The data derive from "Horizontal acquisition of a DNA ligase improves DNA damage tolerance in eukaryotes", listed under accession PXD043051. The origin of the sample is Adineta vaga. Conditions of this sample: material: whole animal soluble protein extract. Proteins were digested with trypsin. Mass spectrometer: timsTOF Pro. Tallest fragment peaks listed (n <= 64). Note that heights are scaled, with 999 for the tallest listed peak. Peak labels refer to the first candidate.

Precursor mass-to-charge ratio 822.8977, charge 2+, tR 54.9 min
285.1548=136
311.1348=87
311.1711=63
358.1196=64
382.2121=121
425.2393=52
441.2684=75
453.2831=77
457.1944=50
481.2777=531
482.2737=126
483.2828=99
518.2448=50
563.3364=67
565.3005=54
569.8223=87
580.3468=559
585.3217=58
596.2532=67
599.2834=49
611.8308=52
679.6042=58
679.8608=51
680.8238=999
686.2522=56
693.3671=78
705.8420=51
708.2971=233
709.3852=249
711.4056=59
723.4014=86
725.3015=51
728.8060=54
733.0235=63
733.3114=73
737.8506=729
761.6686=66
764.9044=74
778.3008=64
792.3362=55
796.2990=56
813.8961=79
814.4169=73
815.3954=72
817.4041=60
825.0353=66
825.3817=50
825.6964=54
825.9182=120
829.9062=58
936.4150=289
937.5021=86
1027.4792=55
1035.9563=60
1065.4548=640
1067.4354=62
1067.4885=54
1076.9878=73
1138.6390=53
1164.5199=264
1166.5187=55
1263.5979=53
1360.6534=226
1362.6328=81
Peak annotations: 708.2971 (y6); 936.4150 (y8 +LD); 1065.4548 (y9 +E); 1164.5199 (y10 +V); 1263.5979 (y11 +V); 1360.6534 (y12 +P); 680.8238 (y12^2); 737.8506 (y13^2 +N); 285.1548 (b3 +VAN); 382.2121 (b4 +P); 481.2777 (b5 +V); 580.3468 (b6 +V); 709.3852 (b7 +E); 937.5021 (b9 +LD); 518.2448 (y4-H2O); 453.2831 (a5); 813.8961 (precursor-H2O^2); 311.1711 (int(NPV)); 425.2393 (int(PVVE)); 441.2684 (int(VVEL))
Peptide candidates: {"VANPVVELDGDEMTR": "99%"}
Formula: C68H113N19O26S
Precursor error: -1.0 ppm
Bonds covered: 7 of 14
Precursor neutral mass: 1643.781 Da
Residues whose order the peaks leave open: V1-A2, L8-D9, G10-R15